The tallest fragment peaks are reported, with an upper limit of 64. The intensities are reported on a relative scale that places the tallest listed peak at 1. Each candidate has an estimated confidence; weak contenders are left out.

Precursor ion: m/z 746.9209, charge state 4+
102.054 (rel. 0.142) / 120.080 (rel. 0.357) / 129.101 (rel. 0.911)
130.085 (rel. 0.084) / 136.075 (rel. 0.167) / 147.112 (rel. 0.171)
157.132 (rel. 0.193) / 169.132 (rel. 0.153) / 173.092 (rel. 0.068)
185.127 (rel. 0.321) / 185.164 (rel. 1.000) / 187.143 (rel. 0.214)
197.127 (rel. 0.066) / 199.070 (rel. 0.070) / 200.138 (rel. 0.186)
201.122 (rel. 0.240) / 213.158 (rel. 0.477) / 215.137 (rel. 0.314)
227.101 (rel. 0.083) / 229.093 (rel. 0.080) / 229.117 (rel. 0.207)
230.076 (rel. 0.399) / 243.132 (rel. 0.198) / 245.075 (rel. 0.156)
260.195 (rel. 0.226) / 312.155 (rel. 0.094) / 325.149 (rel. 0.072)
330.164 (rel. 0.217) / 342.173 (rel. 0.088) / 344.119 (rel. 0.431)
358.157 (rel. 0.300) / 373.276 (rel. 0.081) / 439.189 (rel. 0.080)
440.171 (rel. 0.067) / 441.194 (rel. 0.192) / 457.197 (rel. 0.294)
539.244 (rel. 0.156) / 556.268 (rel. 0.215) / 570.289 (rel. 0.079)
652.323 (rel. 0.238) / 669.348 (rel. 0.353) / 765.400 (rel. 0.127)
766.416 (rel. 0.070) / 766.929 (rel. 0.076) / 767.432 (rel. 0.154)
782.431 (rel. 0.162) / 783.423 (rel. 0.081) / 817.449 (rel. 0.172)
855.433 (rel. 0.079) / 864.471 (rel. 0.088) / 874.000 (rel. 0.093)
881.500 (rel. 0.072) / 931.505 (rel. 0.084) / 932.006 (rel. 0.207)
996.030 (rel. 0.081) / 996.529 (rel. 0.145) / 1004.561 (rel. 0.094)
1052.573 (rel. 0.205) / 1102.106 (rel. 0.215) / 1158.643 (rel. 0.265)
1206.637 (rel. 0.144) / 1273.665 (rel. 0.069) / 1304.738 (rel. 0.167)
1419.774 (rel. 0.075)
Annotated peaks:
m/z 147.112: y1+ +K
m/z 260.195: y2+ +L
m/z 373.276: y3+ +I
m/z 187.143: y3++
m/z 1004.561: y9+
m/z 1304.738: y12+ +TAK
m/z 1419.774: y13+ +D
m/z 766.929: y14++ +L
m/z 817.449: y15++ +T
m/z 874.000: y16++ +L
m/z 931.505: y17++ +D
m/z 996.030: y18++ +E
m/z 1052.573: y19++ +L
m/z 1102.106: y20++ +V
m/z 1158.643: y21++ +I
m/z 213.158: b2+ +VI
m/z 556.268: b5+ +DNN
m/z 669.348: b6+ +I
m/z 782.431: b7+ +I
m/z 881.500: b8+ +V
m/z 129.101: y1-H2O+
m/z 130.085: y1-NH3+
m/z 539.244: b5-NH3+
m/z 652.323: b6-NH3+
m/z 765.400: b7-NH3+
m/z 864.471: b8-NH3+
m/z 185.164: a2+
m/z 157.132: internal-AI-CO
m/z 173.092: internal-TA
m/z 185.127: internal-AI
m/z 197.127: internal-LT-H2O
m/z 200.138: internal-AK
m/z 201.122: internal-ID-CO
m/z 215.137: internal-LT
m/z 229.093: internal-NN
m/z 229.117: internal-ID
m/z 230.076: internal-DN
m/z 243.132: internal-LE
m/z 245.075: internal-ED
m/z 312.155: internal-DLT-H2O
m/z 330.164: internal-DLT
m/z 342.173: internal-NNI
m/z 344.119: internal-DNN
m/z 358.157: internal-LED
m/z 457.197: internal-IDNN
m/z 102.054: imm. E
m/z 996.529: y18++ 13C
Interpretation: VIDNNIIVLEDLTLDTAKTKEMAAILK
Estimated confidence: almost certain
Modifications: none
Formula: C132H230N32O43S
Monoisotopic mass: 2983.6515 Da
Precursor error: +1.0 ppm
Explained intensity: 83%
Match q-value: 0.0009
Source protein: Large ribosomal subunit protein uL4 (rplD, P42921)
Protein positions: 118-144
Species: Bacillus subtilis
Order not fixed by the main ion series: V1-I2, D3-N5, T16-K18, T19-A24

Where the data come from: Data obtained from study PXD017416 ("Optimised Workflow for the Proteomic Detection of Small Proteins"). The sample was prepared from Bacillus subtilis subsp. subtilis str. 168. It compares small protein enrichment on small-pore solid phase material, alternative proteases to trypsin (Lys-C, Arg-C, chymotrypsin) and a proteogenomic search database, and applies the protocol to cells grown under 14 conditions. Sample conditions: strain: 168 trp+; material: cells (intracellular proteins); extract: Lys-C digest; method: Q Exactive, HCD. Cleaved with trypsin. Dissociation method: HCD.